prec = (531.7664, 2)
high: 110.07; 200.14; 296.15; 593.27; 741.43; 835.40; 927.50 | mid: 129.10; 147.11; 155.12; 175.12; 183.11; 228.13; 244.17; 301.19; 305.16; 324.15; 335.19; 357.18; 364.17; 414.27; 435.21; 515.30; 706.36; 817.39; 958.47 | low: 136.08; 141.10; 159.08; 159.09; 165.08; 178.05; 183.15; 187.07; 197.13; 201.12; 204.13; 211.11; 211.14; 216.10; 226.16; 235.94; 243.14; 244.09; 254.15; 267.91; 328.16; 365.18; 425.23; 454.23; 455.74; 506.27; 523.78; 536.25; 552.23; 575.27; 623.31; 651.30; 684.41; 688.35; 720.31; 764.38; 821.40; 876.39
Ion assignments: 147.11 y1 +K, 204.13 y2 +G, 364.17 y3 +C(cam), 435.21 y4 +A, 536.25 y5 +T, 593.27 y6 +G, 706.36 y7 +L, 835.40 y8 +E, 228.13 b2 +NI, 357.18 b3 +E, 129.10 y1-H2O, 575.27 y6-H2O, 688.35 y7-H2O, 817.39 y8-H2O, 211.11 b2-NH3, 200.14 a2, 159.08 internal GT, 243.14 internal IE
Proposed peptide: NIELGTAC(cam)GK 0.99
Modifications: carbamidomethylation on C8 | Formula: C43H75N13O16S | Theoretical neutral mass: 1061.5175 Da | Error: +0.7 ppm | Bond coverage: 8 of 9 | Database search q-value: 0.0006 | Measured neutral mass: 1061.518 Da | Cleavage: one end was not made by the enzyme

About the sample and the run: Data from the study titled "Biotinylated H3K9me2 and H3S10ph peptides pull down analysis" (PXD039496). Origin (species): Mus musculus. Sample conditions: strain: EGFP-SSC cell line; material: spermatogonial stem cell lysate; treatment: H3S10ph peptide bait; time: 48 h differentiation co-culture; extract: biotin-streptavidin peptide pull-down, on-bead digest. Proteolytic enzyme: trypsin. Spectrometer: Orbitrap Fusion Lumos. Processing: isotope clusters collapsed and converted to charge 1; other peaks left as measured.